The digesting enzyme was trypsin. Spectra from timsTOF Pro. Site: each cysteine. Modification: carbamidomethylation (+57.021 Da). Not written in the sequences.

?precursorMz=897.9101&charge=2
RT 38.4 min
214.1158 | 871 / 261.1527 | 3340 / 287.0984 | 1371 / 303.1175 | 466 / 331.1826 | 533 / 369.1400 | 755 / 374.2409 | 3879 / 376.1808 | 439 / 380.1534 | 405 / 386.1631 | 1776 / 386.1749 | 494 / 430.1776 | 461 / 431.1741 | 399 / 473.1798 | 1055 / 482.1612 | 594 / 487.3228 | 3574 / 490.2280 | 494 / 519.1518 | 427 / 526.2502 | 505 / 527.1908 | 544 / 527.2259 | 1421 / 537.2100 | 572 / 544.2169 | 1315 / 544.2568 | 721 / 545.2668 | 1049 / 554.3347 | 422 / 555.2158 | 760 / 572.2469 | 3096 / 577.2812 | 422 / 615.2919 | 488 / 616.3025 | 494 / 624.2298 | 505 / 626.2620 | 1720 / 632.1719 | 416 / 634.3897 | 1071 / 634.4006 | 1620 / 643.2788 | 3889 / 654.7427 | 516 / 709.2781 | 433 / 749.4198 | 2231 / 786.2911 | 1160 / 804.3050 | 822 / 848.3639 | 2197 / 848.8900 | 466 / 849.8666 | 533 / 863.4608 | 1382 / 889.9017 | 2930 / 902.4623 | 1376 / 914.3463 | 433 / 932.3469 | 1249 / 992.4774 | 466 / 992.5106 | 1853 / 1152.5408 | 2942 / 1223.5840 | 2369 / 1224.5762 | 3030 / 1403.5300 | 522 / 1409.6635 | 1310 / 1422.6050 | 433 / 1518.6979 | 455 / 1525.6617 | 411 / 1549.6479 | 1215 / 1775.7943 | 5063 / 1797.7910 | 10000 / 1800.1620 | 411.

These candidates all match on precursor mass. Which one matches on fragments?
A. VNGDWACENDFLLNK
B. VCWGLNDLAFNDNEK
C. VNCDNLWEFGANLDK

Selected: A, VNGDWACENDFLLNK. Count of matched b and y ions: 16 for A, 2 for B and 2 for C.

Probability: 0.99
Annotation: b2 = 214.1158; y2 = 261.1527; internal NGD = 287.0984; b4-NH3 = 369.1400; y3 = 374.2409; b4 = 386.1631; internal NGDW = 473.1798; y4 = 487.3228; internal NDFL = 490.2280; internal CEND = 519.1518; b5-NH3 = 555.2158; b5 = 572.2469; a6 = 615.2919; b6-NH3 = 626.2620; y5 = 634.3897; b6 = 643.2788; y6 = 749.4198; b7-NH3 = 786.2911; y14^2+ = 848.3639; y7 = 863.4608; b8-H2O = 914.3463; b8 = 932.3469; y8 = 992.5106; y9 = 1152.5408; y10 = 1223.5840; y11 = 1409.6635